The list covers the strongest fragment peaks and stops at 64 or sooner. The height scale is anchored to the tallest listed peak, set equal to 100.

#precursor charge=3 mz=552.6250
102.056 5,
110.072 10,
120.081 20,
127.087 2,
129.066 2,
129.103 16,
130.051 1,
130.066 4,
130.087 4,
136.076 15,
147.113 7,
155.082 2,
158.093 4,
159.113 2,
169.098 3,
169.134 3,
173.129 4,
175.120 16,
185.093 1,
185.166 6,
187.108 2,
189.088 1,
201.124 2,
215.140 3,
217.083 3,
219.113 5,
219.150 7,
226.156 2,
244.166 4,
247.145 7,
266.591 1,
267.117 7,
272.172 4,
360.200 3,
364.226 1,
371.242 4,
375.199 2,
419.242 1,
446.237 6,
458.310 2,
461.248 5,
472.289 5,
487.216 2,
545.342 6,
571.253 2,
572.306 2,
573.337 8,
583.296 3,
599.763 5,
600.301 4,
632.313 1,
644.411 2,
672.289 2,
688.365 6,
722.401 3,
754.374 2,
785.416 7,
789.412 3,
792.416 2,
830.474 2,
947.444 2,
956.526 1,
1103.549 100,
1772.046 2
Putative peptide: [Carbamidomethyl]-GEKDIPGLTDTTVPR
Confidence in the match: very weak, 35%
Other possibilities: GEK[Carbamidomethyl]DIPGLTDTTVPR (very weak, 15%); GEKD[Carbamidomethyl]IPGLTDTTVPR (very weak, 15%); GE[Carbamidomethyl]KDIPGLTDTTVPR (very weak, 10%); none of these (very weak, 25%)
Ion assignments for the first candidate: imm E at 102.056, y1-NH3 at 158.093, y1 at 175.120, y2 at 272.172, y3 at 371.242, y4 at 472.289, b4 at 487.216, a5 at 572.306, y5 at 573.337, b5 at 600.301, y6 at 688.365, b7 at 754.374, y7 at 789.412

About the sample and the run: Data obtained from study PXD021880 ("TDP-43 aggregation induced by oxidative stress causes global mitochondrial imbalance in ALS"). The sample was obtained from Mus musculus. Proteolysis was carried out with trypsin. The instrument was Q Exactive HF. Charge deconvolution was applied to those fragments whose charge was readable.